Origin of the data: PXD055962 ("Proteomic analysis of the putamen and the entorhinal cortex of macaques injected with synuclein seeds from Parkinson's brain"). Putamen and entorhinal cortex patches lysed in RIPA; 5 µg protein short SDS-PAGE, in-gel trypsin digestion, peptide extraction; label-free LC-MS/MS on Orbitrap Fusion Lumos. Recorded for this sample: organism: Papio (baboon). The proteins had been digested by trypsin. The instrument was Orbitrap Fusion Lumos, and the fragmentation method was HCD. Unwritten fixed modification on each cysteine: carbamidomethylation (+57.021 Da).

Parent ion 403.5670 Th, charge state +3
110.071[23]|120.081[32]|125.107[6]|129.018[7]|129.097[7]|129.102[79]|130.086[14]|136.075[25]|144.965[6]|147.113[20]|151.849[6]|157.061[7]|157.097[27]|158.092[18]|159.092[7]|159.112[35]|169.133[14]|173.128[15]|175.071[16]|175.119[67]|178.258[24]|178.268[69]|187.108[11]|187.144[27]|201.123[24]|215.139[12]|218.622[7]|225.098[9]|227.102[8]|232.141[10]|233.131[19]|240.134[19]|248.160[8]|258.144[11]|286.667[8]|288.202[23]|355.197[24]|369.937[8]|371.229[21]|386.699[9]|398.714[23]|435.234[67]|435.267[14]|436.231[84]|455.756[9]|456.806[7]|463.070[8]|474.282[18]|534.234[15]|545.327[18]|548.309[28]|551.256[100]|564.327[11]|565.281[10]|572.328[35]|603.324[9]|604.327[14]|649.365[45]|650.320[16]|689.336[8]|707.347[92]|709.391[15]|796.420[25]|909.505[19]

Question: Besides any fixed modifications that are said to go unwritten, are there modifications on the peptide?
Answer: No reportable modification.

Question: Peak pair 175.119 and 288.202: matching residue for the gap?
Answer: Taking the difference yields 113.083, in agreement with leucine or isoleucine (L/I), residue mass 113.084.

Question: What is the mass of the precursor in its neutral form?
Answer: Applying (m/z − 1.00728) × 3 yields 1207.679 Da.

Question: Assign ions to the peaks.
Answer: 175.119 y1+, 288.202 y2+, 435.267 y3+, 572.328 y4+, 286.667 y4++, 709.391 y5+, 355.197 y5++, 796.420 y6+, 398.714 y6++, 909.505 y7+, 548.309 y9++, 201.123 b2+, 158.092 y1-NH3+, 173.128 a2+, 110.071 immonium H, 120.081 immonium F

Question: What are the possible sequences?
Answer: LSVLSHHFIR
Reliability: 99%
Alternatives: none found

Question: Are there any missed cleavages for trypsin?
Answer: Missed sites: 0.

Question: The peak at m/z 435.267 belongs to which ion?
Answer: The peak at m/z 435.267 comes from y3+, that is, the last 3 residues (FIR), charge 1+.

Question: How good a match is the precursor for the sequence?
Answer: The calculated value is m/z 403.5681, and the resulting error is -2.8 ppm.